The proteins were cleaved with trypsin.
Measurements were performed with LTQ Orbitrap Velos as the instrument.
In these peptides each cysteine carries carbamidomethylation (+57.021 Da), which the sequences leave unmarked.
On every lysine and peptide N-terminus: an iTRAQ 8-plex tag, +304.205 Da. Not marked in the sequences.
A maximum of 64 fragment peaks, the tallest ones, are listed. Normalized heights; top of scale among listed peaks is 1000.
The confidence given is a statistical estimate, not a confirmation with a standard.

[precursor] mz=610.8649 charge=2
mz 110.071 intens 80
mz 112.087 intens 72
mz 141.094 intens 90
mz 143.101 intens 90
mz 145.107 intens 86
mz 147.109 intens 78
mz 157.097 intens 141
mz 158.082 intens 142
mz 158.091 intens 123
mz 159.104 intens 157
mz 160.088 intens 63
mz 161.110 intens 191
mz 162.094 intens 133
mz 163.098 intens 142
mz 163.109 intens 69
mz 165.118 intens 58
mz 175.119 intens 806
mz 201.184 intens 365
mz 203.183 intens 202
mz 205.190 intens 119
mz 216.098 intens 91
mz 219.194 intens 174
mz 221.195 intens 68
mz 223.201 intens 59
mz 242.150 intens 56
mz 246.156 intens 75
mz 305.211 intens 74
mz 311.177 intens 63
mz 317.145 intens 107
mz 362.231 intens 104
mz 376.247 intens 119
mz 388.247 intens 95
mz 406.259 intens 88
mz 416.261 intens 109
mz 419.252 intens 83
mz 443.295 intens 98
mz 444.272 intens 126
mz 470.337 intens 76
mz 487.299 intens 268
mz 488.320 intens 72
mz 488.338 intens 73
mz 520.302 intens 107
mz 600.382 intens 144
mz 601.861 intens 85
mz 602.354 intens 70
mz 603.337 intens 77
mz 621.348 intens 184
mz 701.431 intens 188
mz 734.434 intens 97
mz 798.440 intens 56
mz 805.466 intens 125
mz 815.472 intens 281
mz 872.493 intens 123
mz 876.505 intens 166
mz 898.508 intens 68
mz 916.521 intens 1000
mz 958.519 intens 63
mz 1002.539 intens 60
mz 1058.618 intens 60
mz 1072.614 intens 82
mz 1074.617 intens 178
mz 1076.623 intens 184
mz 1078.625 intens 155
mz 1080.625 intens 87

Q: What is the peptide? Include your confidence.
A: TNTIAAVAR (prob. 99%)

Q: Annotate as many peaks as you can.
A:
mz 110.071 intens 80 unassigned
mz 112.087 intens 72 imm R-17
mz 141.094 intens 90 unassigned
mz 143.101 intens 90 unassigned
mz 145.107 intens 86 unassigned
mz 147.109 intens 78 unassigned
mz 157.097 intens 141 unassigned
mz 158.082 intens 142 unassigned
mz 158.091 intens 123 y1-17
mz 159.104 intens 157 unassigned
mz 160.088 intens 63 unassigned
mz 161.110 intens 191 unassigned
mz 162.094 intens 133 unassigned
mz 163.098 intens 142 unassigned
mz 163.109 intens 69 unassigned
mz 165.118 intens 58 unassigned
mz 175.119 intens 806 y1
mz 201.184 intens 365 unassigned
mz 203.183 intens 202 unassigned
mz 205.190 intens 119 unassigned
mz 216.098 intens 91 unassigned
mz 219.194 intens 174 unassigned
mz 221.195 intens 68 unassigned
mz 223.201 intens 59 unassigned
mz 242.150 intens 56 int(AAV)
mz 246.156 intens 75 y2
mz 305.211 intens 74 cleaved tag
mz 311.177 intens 63 unassigned
mz 317.145 intens 107 unassigned
mz 362.231 intens 104 unassigned
mz 376.247 intens 119 unassigned
mz 388.247 intens 95 unassigned
mz 406.259 intens 88 b1
mz 416.261 intens 109 y4
mz 419.252 intens 83 unassigned
mz 443.295 intens 98 unassigned
mz 444.272 intens 126 unassigned
mz 470.337 intens 76 unassigned
mz 487.299 intens 268 y5
mz 488.320 intens 72 unassigned
mz 488.338 intens 73 unassigned
mz 520.302 intens 107 b2
mz 600.382 intens 144 y6
mz 601.861 intens 85 prec-18^2
mz 602.354 intens 70 prec-17^2
mz 603.337 intens 77 b3-18
mz 621.348 intens 184 b3
mz 701.431 intens 188 y7
mz 734.434 intens 97 b4
mz 798.440 intens 56 y8-17
mz 805.466 intens 125 b5
mz 815.472 intens 281 y8
mz 872.493 intens 123 unassigned
mz 876.505 intens 166 b6
mz 898.508 intens 68 unassigned
mz 916.521 intens 1000 unassigned
mz 958.519 intens 63 unassigned
mz 1002.539 intens 60 unassigned
mz 1058.618 intens 60 unassigned
mz 1072.614 intens 82 unassigned
mz 1074.617 intens 178 unassigned
mz 1076.623 intens 184 unassigned
mz 1078.625 intens 155 unassigned
mz 1080.625 intens 87 unassigned

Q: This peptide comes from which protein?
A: asparagine--tRNA ligase (PTTT1_LOCUS23191, A0A8J9T5V9), residues 116 to 124.